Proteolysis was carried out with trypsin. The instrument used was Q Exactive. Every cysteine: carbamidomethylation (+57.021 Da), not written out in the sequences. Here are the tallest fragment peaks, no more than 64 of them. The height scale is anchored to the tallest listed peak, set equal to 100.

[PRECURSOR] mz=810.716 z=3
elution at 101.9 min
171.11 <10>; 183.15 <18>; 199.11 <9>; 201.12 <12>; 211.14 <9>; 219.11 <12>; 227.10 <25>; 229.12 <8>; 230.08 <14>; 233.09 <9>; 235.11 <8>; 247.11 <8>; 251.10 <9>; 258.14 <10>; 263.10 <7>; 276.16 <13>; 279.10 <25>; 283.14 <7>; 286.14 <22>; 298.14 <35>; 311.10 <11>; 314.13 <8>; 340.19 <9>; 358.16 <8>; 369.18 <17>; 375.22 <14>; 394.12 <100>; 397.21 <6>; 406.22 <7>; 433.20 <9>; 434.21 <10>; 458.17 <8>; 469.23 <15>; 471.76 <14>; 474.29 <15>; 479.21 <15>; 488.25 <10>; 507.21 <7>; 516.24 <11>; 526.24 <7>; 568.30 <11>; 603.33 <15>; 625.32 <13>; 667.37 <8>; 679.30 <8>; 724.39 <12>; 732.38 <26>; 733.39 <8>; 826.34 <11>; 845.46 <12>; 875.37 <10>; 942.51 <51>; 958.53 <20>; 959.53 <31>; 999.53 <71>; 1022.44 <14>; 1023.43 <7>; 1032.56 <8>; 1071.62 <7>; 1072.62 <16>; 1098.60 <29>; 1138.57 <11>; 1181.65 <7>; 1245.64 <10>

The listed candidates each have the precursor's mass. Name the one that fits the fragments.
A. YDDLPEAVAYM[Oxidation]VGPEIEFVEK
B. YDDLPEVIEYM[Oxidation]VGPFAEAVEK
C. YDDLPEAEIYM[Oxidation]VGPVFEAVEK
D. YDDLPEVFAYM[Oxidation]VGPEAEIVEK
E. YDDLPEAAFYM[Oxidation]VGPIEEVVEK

E; YDDLPEAAFYM[Oxidation]VGPIEEVVEK. Match counts for b and y ions: 5 for A, 6 for B, 5 for C, 5 for D and 16 for E.

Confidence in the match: 0.99
Ion assignments: 183.15 (internal LP-CO) | 199.11 (internal PE-CO) | 201.12 (internal DL-CO) | 211.14 (internal LP) | 219.11 (internal M[Oxidation]V-CO) | 227.10 (internal PE) | 229.12 (internal DL) | 247.11 (internal M[Oxidation]V) | 251.10 (a(2)) | 258.14 (y(2)-H2O) | 276.16 (y(2)) | 279.10 (b(2)) | 298.14 (internal PEA) | 311.10 (internal YM[Oxidation]) | 340.19 (internal LPE) | 369.18 (internal PEAA) | 375.22 (y(3)) | 394.12 (b(3)) | 397.21 (internal GPIE) | 458.17 (internal FYM[Oxidation]) | 469.23 (internal PIEE) | 471.76 (y(8)++) | 474.29 (y(4)) | 479.21 (a(4)) | 507.21 (b(4)) | 516.24 (internal PEAAF) | 568.30 (internal PIEEV) | 603.33 (y(5)) | 679.30 (internal PEAAFY) | 732.38 (y(6)) | 845.46 (y(7)) | 875.37 (b(8)) | 942.51 (y(8)) | 999.53 (y(9)) | 1022.44 (b(9)) | 1098.60 (y(10)) | 1245.64 (y(11))